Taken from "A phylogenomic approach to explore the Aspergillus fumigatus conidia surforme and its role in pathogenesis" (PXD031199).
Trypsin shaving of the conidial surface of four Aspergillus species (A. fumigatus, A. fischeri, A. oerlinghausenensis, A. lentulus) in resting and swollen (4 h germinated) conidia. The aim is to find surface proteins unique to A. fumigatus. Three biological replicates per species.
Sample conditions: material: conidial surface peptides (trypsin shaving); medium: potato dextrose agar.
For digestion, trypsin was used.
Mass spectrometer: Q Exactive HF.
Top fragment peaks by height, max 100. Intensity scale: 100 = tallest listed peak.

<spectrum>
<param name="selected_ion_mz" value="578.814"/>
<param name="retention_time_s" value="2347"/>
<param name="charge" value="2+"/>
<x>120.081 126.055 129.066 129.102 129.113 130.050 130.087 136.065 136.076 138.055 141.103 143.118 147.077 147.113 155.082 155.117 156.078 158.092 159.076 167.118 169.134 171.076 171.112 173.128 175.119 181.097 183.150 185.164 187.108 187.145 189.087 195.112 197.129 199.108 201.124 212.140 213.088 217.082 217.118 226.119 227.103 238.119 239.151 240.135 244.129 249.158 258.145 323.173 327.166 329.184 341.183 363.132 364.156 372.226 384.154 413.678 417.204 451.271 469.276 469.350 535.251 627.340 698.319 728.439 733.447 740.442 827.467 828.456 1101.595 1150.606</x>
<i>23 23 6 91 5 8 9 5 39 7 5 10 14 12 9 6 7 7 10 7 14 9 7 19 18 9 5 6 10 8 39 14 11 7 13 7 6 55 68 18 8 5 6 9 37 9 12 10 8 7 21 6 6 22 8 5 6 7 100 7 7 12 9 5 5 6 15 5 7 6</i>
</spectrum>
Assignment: SEISLGTPPQK (confidence 0.99)
Molecular formula: C50H85N13O18 | Monoisotopic mass: 1155.6136 Da | Bond coverage: 7 of 10 | Termini: one end was not made by the enzyme | Stretches of unproven order: S1-E2, G6-T7, P9-Q10
Ions assigned:
- y1-H2O+, 129.102
- y1-NH3+, 130.087
- y1+, 147.113
- a2+, 189.087
- b2+, 217.082
- y2-NH3+, 258.145
- PPQ internal, 323.173
- y3+, 372.226
- b4+, 417.204
- y4-H2O+, 451.271
- y4+, 469.276
- y6+, 627.340
- y7+, 740.442
- y8+, 827.467